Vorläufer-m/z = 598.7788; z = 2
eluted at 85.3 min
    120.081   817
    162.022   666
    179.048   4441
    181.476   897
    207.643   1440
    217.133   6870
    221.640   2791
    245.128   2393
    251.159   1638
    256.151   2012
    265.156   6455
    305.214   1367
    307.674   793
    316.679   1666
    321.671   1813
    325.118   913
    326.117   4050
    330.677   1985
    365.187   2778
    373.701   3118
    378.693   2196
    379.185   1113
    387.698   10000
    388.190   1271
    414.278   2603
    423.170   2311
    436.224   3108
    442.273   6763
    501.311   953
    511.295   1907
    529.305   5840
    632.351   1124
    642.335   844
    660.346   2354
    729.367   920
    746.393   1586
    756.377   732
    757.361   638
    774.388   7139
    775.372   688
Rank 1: [TMTpro]-HSMNPFC[Carbamidomethyl] [almost certain]
Theoretical neutral mass: 1195.5439 Da
Mass error: -0.7 ppm
Bond coverage: 6 of 6
Specificity: one end was not made by the enzyme
Peaks accounted for: y1 at 179.048, y2 at 326.117, y3 at 423.170, b1 at 442.273, b2 at 529.305, b3 at 660.346, b4 at 774.388, b4++ at 387.698, b5++ at 436.224, b2-H2O at 511.295, b3-H2O at 642.335, b4-H2O at 756.377, b4-NH3 at 757.361, b4-H2O++ at 378.693, b4-NH3++ at 379.185, a1 at 414.278, a2 at 501.311, a3 at 632.351, a4 at 746.393, int. PF-CO at 217.133, int. PF at 245.128, immonium F at 120.081, whole tag at 305.214

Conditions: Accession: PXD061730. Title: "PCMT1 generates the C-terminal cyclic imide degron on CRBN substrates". Species in the dataset: Homo sapiens and Mus musculus. Sample details: run type: fraction series; material: hippocampus; tmt channels: wild type and Crbn knockout mice (4 each); fraction: 4. Peptides were generated by digestion with trypsin. Acquisition: HCD on Orbitrap Eclipse.